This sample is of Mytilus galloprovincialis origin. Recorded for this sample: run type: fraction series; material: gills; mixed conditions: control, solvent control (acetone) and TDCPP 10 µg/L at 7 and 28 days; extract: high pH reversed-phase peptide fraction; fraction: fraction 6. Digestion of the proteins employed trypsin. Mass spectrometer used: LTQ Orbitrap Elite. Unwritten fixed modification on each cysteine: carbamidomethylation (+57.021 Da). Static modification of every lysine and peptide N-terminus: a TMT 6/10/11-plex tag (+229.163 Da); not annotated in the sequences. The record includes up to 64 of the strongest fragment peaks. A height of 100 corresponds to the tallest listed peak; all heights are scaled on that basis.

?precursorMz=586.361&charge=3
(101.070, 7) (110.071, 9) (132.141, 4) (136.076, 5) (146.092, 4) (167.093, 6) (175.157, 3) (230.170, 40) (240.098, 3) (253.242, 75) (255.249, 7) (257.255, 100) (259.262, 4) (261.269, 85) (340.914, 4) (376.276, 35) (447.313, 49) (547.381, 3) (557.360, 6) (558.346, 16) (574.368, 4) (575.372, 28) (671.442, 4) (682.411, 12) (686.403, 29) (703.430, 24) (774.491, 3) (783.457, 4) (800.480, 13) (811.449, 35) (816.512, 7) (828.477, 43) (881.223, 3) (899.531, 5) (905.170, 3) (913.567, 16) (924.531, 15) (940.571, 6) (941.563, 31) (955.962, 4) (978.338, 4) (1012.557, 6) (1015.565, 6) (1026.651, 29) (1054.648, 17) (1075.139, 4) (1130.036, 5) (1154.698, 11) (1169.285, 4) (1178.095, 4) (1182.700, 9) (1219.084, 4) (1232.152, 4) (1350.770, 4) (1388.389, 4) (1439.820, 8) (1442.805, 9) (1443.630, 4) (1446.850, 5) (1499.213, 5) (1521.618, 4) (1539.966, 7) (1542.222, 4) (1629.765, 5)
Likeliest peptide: LRAEELLQQAK
How sure: 0.99
Modified residues: only the fixed ones
Calculated mass: 1756.0613 Da
Protein match: phosphatidylinositol-3,4,5-trisphosphate 5-phosphatase (MGAL_10B061752, A0A8B6HDW2)
Position in protein: 65-75
Residues the ladder does not order: L1-E5
Peaks accounted for:
(101.070, 7)(immonium Q) (110.071, 9)(none) (132.141, 4)(none) (136.076, 5)(none) (146.092, 4)(none) (167.093, 6)(none) (175.157, 3)(none) (230.170, 40)(whole tag) (240.098, 3)(none) (253.242, 75)(none) (255.249, 7)(none) (257.255, 100)(none) (259.262, 4)(none) (261.269, 85)(none) (340.914, 4)(none) (376.276, 35)(y1) (447.313, 49)(y2) (547.381, 3)(none) (557.360, 6)(y3-H2O) (558.346, 16)(y3-NH3) (574.368, 4)(none) (575.372, 28)(y3) (671.442, 4)(none) (682.411, 12)(b4-NH3) (686.403, 29)(y4-NH3) (703.430, 24)(y4) (774.491, 3)(none) (783.457, 4)(none) (800.480, 13)(a5) (811.449, 35)(b5-NH3) (816.512, 7)(y5) (828.477, 43)(b5) (881.223, 3)(none) (899.531, 5)(none) (905.170, 3)(none) (913.567, 16)(a6) (924.531, 15)(b6-NH3) (940.571, 6)(none) (941.563, 31)(b6) (955.962, 4)(none) (978.338, 4)(none) (1012.557, 6)(none) (1015.565, 6)(none) (1026.651, 29)(a7) (1054.648, 17)(b7) (1075.139, 4)(none) (1130.036, 5)(none) (1154.698, 11)(none) (1169.285, 4)(none) (1178.095, 4)(none) (1182.700, 9)(b8) (1219.084, 4)(none) (1232.152, 4)(none) (1350.770, 4)(none) (1388.389, 4)(none) (1439.820, 8)(none) (1442.805, 9)(none) (1443.630, 4)(none) (1446.850, 5)(none) (1499.213, 5)(none) (1521.618, 4)(none) (1539.966, 7)(none) (1542.222, 4)(none) (1629.765, 5)(none)